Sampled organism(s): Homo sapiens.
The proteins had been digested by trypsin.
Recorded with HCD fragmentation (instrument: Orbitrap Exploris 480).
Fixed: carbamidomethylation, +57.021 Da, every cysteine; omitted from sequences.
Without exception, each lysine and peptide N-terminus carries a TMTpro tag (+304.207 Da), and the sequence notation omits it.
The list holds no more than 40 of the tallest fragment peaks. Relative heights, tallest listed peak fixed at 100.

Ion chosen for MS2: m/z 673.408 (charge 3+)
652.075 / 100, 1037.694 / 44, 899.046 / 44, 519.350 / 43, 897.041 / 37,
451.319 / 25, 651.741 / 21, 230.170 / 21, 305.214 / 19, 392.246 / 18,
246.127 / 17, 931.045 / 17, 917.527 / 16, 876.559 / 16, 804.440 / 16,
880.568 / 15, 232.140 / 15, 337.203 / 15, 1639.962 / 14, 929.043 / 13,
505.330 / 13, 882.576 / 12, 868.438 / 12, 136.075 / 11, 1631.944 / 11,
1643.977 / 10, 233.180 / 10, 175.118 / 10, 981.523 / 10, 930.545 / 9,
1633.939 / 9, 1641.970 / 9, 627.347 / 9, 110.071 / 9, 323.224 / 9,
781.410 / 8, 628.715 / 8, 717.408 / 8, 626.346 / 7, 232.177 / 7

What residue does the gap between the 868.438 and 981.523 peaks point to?
The gap is 113.085, which matches leucine or isoleucine (L/I), residue mass 113.084.

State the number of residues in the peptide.
10 residues.

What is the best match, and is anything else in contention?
{"SLM[Oxidation]ESLPGKK": "confident, 99%"}

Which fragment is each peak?
305.214: whole tag, 392.246: b1, 451.319: y1, 505.330: b2, 519.350: y4++, 652.075: prec-CH4SO+++, 717.408: b4-CH4SO, 781.410: b4, 804.440: b5-CH4SO, 868.438: b5, 917.527: b6-CH4SO, 981.523: b6, 1037.694: y4